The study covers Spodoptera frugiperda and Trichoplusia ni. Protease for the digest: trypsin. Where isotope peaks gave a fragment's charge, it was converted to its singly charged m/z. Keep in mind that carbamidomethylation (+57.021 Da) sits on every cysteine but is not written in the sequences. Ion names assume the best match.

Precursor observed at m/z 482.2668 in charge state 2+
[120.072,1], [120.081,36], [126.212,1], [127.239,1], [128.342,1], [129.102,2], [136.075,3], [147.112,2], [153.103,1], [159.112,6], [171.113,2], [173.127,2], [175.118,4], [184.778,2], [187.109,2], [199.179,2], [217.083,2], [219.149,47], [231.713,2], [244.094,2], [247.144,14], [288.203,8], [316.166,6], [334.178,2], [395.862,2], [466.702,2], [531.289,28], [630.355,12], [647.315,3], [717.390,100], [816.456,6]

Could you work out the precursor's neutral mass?
962.519 Da, from (m/z − 1.00728) × 2.

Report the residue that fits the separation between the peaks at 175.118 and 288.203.
The gap comes to 113.085. The residue that fits is leucine or isoleucine (L/I), residue mass 113.084.

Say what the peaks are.
175.118 = y1, 288.203 = y2, 531.289 = y5, 630.355 = y6, 717.390 = y7, 816.456 = y8, 247.144 = b2, 334.178 = b3, 316.166 = b3-H2O, 219.149 = a2, 159.112 = internal VS-CO, 187.109 = internal VS, 244.094 = internal GGE, 120.081 = F immonium

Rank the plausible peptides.
1. FVSVGGELR: 0.99

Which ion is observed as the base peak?
At m/z 717.390: y7, corresponding to the last 7 residues (SVGGELR), charge 1+.